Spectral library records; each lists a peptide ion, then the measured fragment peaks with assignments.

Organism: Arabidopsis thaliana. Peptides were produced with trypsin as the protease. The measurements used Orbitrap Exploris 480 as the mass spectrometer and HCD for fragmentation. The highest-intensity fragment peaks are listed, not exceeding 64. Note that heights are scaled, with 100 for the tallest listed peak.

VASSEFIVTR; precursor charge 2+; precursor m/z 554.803
120.081 37 Imm-F
129.066 7
129.102 100
130.065 5
130.086 20
136.075 69
143.081 8
143.118 35 a2
147.076 6
147.112 21
157.096 12
158.092 7 y1-17
159.076 5
159.113 7
161.092 6
171.112 26 b2
173.128 12
175.119 34 y1
185.165 5
187.107 6
187.144 8
189.086 8
201.123 11
204.132 6
215.139 8
217.081 7
226.117 6
228.134 6
229.117 8
240.131 6 b3-18
244.164 5
258.143 6 b3
276.167 5 y2
283.143 16
286.103 9
288.202 5
304.159 6
374.212 5 y6-17^2+
375.230 7 y3
417.242 5
468.245 7
488.322 6 y4
497.284 13
545.775 5
578.291 5
596.314 9
632.316 15
635.388 23 y5
669.370 7
677.352 5
701.389 11
711.375 8
725.349 19
764.425 10 y6
838.443 6
840.371 44
851.457 15 y7
935.496 9
936.520 13
938.493 36 y8
953.457 25
954.447 6
1009.529 16 y9
1010.519 10
Reliability: near certain, 99%

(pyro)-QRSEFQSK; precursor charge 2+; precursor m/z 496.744
120.081 13 Imm-F
129.102 100 y1-18
130.086 31 y1-17
136.076 34
138.055 15
143.082 11
147.113 47 y1
155.019 7
158.016 7
163.091 8
166.526 7
173.128 16
175.119 25
183.113 10
212.102 8
216.134 15 y2-18
230.114 14
234.145 29 y2
258.142 9
275.204 8
355.165 8
360.918 8
376.684 7
381.172 7
411.209 10
411.500 8
416.248 38
484.219 12 b4
487.743 10 p-18^2+
488.232 9 p-17^2+
558.326 16
583.318 29
599.926 7
629.364 14
631.280 31 b5
648.310 15
654.358 11
723.372 11
724.360 11
731.348 14 a6
759.343 18 b6
792.374 14
818.390 10
846.374 11 b7
847.363 9
862.424 8
879.411 11
Reliability: near certain, 99%

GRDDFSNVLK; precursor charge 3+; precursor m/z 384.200
120.081 100 Imm-F
129.102 83 y1-18
130.086 39 y1-17
131.070 18
133.086 51
136.075 63
141.103 7
143.118 14
146.060 8
147.043 7
147.064 12
147.112 57 y1
163.096 8
167.131 6
169.133 6
173.128 8
175.119 34
177.112 7
183.112 17
183.148 9
186.123 6
187.143 7
199.108 7
201.122 12
201.992 8
202.082 7
204.133 9
225.042 16
244.164 8
249.992 22
251.103 10
251.835 6
253.985 9
260.196 17 y2
264.007 11
268.001 9
271.109 8
273.126 7
273.617 11
276.007 21
278.023 15
282.131 19
288.203 20
290.023 9
340.895 10
362.829 7
401.289 7
444.182 41 b4
468.276 8
474.249 6
520.292 6
560.340 14 y5
587.279 17
591.254 9 b5
728.126 7
792.320 7 b7
799.433 6
883.485 8
Reliability: near certain, 99%